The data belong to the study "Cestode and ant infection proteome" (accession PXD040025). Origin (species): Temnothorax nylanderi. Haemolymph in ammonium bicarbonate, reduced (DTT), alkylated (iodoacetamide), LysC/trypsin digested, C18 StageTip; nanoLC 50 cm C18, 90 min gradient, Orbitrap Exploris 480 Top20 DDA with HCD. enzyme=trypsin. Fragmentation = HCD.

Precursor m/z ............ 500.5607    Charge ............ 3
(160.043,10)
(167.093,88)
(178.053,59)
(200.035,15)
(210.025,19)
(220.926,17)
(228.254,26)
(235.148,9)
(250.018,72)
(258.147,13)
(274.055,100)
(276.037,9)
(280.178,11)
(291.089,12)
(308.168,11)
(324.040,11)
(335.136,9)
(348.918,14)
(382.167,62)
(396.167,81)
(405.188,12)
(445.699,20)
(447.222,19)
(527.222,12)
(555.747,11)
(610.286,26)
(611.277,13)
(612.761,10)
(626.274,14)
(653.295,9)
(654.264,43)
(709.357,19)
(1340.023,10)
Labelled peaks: y4 (447.222) | y5 +Y (610.286) | y6 +V (709.357) | y11++ (653.295) | b2 +H[+57.0215]I (308.168) | b5 +DC[+57.0215]A (654.264) | b6++ +H (396.167) | b7++ +V (445.699) | b8++ +Y (527.222) | b9++ +G (555.747) | b10++ +N (612.761) | y2-H2O (258.147) | b3-H2O (405.188) | a1 (167.093) | a2 (280.178) | a5 (626.274) | int. YGN (335.136)
ID: H[+57.0215]IDC[+57.0215]AHVYGNEK
Estimated confidence: 60%
Could also be: [+57.0215]-HIDC[+57.0215]AHVYGNEK (30%)
Source protein: NADP-dependent oxidoreductase domain-containing protein (DBV15_00782, A0A4S2KPW6); Precursor neutral mass: 1498.660 Da